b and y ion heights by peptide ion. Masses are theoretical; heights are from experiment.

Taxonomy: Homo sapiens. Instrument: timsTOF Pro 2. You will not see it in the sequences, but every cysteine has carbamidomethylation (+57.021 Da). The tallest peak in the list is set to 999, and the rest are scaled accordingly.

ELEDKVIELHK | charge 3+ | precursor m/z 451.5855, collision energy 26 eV
#1 [284.172, 511] <y2>
#2 [369.729, 879] <y6^2>
#3 [397.256, 399] <y3>
#4 [433.777, 545] <y7^2>
#5 [491.290, 348] <y8^2>
#6 [526.298, 999] <y4>
#7 [555.811, 859] <y9^2>
#8 [639.382, 958] <y5>
#9 [714.367, 290] <b6>
#10 [738.451, 460] <y6>
#11 [827.451, 573] <b7>

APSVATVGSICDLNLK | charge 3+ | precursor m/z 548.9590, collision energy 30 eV
#1 [355.198, 690] <b4>
#2 [381.694, 956] <y6^2>
#3 [438.236, 760] <y7^2>
#4 [527.282, 999] <b6>
#5 [602.351, 733] <y5>
#6 [610.321, 348] <y11^2>
#7 [626.351, 825] <b7>
#8 [683.372, 407] <b8>
#9 [762.381, 690] <y6>
#10 [770.404, 125] <b9>
#11 [875.466, 494] <y7>
#12 [962.498, 592] <y8>
#13 [1019.519, 456] <y9>

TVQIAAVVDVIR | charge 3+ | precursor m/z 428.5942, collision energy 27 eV
#1 [387.271, 763] <y3>
#2 [442.266, 700] <b4>
#3 [502.298, 459] <y4>
#4 [584.340, 735] <b6>
#5 [601.367, 299] <y5>
#6 [700.435, 999] <y6>

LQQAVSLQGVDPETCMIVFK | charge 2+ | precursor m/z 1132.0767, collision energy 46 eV
#1 [242.150, 400] <b2>
#2 [294.181, 431] <y2>
#3 [370.208, 580] <b3>
#4 [393.250, 718] <y3>
#5 [441.246, 799] <b4>
#6 [540.314, 668] <b5>
#7 [627.346, 580] <b6>
#8 [740.430, 587] <b7>
#9 [797.405, 668] <y6>
#10 [868.489, 612] <b8>
#11 [925.510, 830] <b9>
#12 [1124.548, 512] <y9>
#13 [1139.605, 150] <b11>
#14 [1239.575, 999] <y10>
#15 [1395.665, 705] <y12>
#16 [1636.807, 381] <y14>

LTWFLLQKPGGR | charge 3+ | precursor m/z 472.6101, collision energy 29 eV
#1 [289.162, 486] <y3>
#2 [386.215, 656] <y4>
#3 [401.218, 427] <b3>
#4 [508.306, 999] <y9^2>
#5 [514.310, 486] <y5>
#6 [548.287, 448] <b4>
#7 [564.334, 787] <b9^2>
#8 [601.346, 534] <y10^2>
#9 [642.368, 520] <y6>
#10 [755.452, 607] <y7>
#11 [868.536, 350] <y8>

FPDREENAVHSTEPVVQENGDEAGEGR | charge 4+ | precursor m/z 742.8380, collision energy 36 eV
#1 [418.204, 699] <y4>
#2 [489.242, 627] <y5>
#3 [516.257, 805] <b4>
#4 [598.278, 785] <b10^2>
#5 [618.284, 612] <y6>
#6 [641.794, 739] <b11^2>
#7 [645.299, 668] <b5>
#8 [692.318, 606] <b12^2>
#9 [733.311, 912] <y7>
#10 [756.839, 887] <b13^2>
#11 [774.342, 545] <b6>
#12 [790.333, 729] <y8>
#13 [805.366, 678] <b14^2>
#14 [854.900, 999] <b15^2>
#15 [888.385, 423] <b7>
#16 [904.434, 790] <b16^2>
#17 [968.463, 642] <b17^2>
#18 [1058.490, 683] <b9>
#19 [1195.549, 275] <b10>

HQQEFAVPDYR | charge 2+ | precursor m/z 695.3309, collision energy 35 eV
#1 [338.182, 999] <y2>
#2 [453.209, 401] <y3>
#3 [523.226, 506] <b4>
#4 [550.262, 885] <y4>
#5 [649.330, 205] <y5>
#6 [670.294, 357] <b5>
#7 [720.367, 172] <y6>
#8 [741.331, 257] <b6>
#9 [840.400, 318] <b7>
#10 [867.436, 205] <y7>
#11 [1052.480, 66] <b9>
#12 [1124.537, 183] <y9>
#13 [1252.596, 77] <y10>

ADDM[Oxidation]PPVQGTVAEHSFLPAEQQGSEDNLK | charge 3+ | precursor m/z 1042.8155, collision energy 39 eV
#1 [449.134, 602] <b4>
#2 [546.186, 820] <b5>
#3 [658.310, 268] <y12^2>
#4 [870.366, 999] <b8>
#5 [1339.656, 377] <y25^2>

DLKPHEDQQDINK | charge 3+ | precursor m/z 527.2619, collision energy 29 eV
#1 [261.156, 351] <y2>
#2 [296.166, 628] <b5^2>
#3 [454.266, 331] <b4>
#4 [546.259, 595] <b9^2>
#5 [563.760, 491] <y9^2>
#6 [591.325, 581] <b5>
#7 [603.773, 578] <b10^2>
#8 [612.286, 999] <y10^2>
#9 [676.334, 555] <y11^2>
#10 [720.367, 428] <b6>
#11 [732.876, 568] <y12^2>
#12 [835.394, 368] <b7>
#13 [860.411, 585] <y7>
#14 [963.453, 200] <b8>
#15 [989.453, 378] <y8>
#16 [1091.512, 267] <b9>
#17 [1126.512, 301] <y9>